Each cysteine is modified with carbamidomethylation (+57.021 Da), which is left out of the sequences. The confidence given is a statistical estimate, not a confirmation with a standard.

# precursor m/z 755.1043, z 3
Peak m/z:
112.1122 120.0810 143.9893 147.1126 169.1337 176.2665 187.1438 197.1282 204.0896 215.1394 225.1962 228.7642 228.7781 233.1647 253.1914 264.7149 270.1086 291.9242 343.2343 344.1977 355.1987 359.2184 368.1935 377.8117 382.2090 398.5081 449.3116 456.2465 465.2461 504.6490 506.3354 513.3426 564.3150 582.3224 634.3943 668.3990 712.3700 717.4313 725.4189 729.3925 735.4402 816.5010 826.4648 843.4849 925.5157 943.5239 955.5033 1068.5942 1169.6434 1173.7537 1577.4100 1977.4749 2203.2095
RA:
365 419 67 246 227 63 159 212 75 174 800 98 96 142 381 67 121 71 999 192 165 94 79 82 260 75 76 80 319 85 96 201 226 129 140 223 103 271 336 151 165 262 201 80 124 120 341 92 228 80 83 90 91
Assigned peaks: 112.1122 (a1) | 120.0810 (imm. F) | 147.1126 (y1) | 169.1337 (int. PV-CO) | 187.1438 (int. IT-CO) | 197.1282 (int. PV) | 215.1394 (int. IT) | 225.1962 (a2) | 253.1914 (b2) | 270.1086 (int. PDG) | 343.2343 (y3) | 382.2090 (int. PVGQ) | 449.3116 (b4) | 506.3354 (b5) | 513.3426 (y5) | 582.3224 (int. PVGQTV) | 634.3943 (b6) | 717.4313 (b7-H2O) | 725.4189 (y7) | 735.4402 (b7) | 816.5010 (b8-H2O) | 826.4648 (y8) | 955.5033 (y9) | 1068.5942 (y10) | 1169.6434 (y11)
ID: (+26)-LLPVGQTVFITIETPDGIPVK
Match probability: 0.85
Runners-up: none in contention
Modifications: an acetaldehyde adduct on the N-terminus; Monoisotopic mass: 2262.2875 Da; Precursor mass error: +1.6 ppm; Matched intensity: 68%; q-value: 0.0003; Source protein: Complement C3 (C3, Q2UVX4); Protein positions: 155-175; Species: Bos taurus

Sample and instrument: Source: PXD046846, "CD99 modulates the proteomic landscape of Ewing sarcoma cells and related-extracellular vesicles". This sample is of Homo sapiens origin. The study asks how silencing of the surface molecule CD99 changes the proteome of Ewing sarcoma cells and their extracellular vesicles. Stable CD99-silenced (shRNA) and scrambled-control TC-71 cells were compared by label-free proteomics. This deposit holds the vesicle runs: two variants, each with two biological replicates injected twice. The sample: strain: TC-71; material: extracellular vesicles from cell culture medium; health: Ewing sarcoma; medium: IMDM with 10% vesicle-depleted fetal bovine serum; time: 24 h conditioning; extract: RIPA lysate, tryptic digest. enzyme=trypsin. Spectra were acquired on Q Exactive.